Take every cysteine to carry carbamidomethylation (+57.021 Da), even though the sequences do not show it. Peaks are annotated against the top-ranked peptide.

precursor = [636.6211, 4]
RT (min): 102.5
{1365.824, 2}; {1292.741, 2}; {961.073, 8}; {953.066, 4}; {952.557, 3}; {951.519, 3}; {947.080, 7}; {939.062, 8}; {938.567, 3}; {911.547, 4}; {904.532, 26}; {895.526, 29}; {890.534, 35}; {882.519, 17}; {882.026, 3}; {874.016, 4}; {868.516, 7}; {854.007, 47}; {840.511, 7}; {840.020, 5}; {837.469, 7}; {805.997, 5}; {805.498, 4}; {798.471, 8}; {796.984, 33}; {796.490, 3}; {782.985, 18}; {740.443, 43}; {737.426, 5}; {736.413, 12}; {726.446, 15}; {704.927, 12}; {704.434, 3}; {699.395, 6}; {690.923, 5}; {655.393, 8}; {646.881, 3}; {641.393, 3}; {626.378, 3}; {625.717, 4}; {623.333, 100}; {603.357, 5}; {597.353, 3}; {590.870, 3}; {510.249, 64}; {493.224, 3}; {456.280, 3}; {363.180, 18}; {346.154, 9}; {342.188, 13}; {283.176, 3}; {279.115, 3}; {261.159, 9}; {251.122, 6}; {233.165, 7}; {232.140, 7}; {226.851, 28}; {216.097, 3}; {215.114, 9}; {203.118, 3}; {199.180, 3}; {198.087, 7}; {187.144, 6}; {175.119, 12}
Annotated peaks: 175.119 is y1 +R | 232.140 is y2 +G | 363.180 is y3 +M | 510.249 is y4 +F | 623.333 is y5 +I | 736.413 is y6 +I | 837.469 is y7 +T | 342.188 is b3 +ANR | 699.395 is b6 +PFL | 798.471 is b7 +V | 911.547 is b8 +L | 456.280 is b8(2+) | 590.870 is b10(2+) +IR | 655.393 is b11(2+) +E | 704.927 is b12(2+) +V | 740.443 is b13(2+) +A | 796.984 is b14(2+) +L | 854.007 is b15(2+) +N | 904.532 is b16(2+) +T | 603.357 is b16(3+) | 961.073 is b17(2+) +I | 215.114 is y2-NH3 | 346.154 is y3-NH3 | 493.224 is y4-NH3 | 1292.741 is b11-NH3 | 646.881 is b11-NH3(2+) | 895.526 is b16-H2O(2+) | 952.557 is b17-NH3(2+) | 198.087 is NT-H2O internal | 216.097 is NT internal | 233.165 is FL-CO internal | 251.122 is FM-CO internal | 261.159 is FL internal | 279.115 is FM internal | 953.066 is b17-NH3(2+) 13C
ID: ANRPFLVLIREVALNTIIFMGR [very strong]
PTMs: none
Molecular formula: C117H195N33O28S
Calculated monoisotopic mass: 2542.4570 Da
Error: -0.7 ppm
Matched intensity: 71%
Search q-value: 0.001
Protein's organism: Equus caballus
Stretches of unproven order: A1-R3, P4-L6, I9-R10

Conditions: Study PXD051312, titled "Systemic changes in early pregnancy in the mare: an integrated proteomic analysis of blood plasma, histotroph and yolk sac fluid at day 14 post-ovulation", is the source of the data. Sample source (organism): Equus caballus. Recorded for this sample: health: non-pregnant; time: day 14 post-ovulation. The protein sample was treated with trypsin for digestion. Which fragmentation method? HCD.